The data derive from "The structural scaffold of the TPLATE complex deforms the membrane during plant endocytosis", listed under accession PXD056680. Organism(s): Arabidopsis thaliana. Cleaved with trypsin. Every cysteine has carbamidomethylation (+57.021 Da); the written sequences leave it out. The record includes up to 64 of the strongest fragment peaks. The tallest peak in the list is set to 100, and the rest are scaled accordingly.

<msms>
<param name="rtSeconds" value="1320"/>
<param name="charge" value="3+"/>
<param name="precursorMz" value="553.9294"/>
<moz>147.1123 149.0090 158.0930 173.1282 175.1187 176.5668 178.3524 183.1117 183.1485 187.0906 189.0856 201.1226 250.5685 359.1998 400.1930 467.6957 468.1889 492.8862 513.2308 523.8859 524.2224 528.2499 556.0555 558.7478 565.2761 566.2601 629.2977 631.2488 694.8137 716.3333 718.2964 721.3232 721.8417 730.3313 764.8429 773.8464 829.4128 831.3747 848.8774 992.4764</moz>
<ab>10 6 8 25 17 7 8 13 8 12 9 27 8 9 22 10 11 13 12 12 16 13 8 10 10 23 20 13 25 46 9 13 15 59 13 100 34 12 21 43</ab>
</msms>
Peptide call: LSASDGHYISTQGE(-h2o)GR (85%); or something else (15%)
Intensity explained: 68%
Bonds covered: 11 of 15
Measured neutral mass: 1658.766 Da
Order not fixed by the main ion series: S4-G6, G13-G15
Peak annotations: y(15)²⁺ (773.8464), y(14)²⁺ (730.3313), y(7) (716.3333), y(9) (992.4764), y(8) (829.4128), b(2) (201.1226), y(13)²⁺ (694.8137), a(2) (173.1282), y(4) (400.1930), y(6) (629.2977), y(1) (175.1187), y(14)-H2O²⁺ (721.3232), b(2)-H2O (183.1117), y(5) (528.2499), y(15)-H2O²⁺ (764.8429), b(6)-H2O (513.2308), y(10)²⁺ (565.2761), int. ST (189.0856), y(1)-NH3 (158.0930)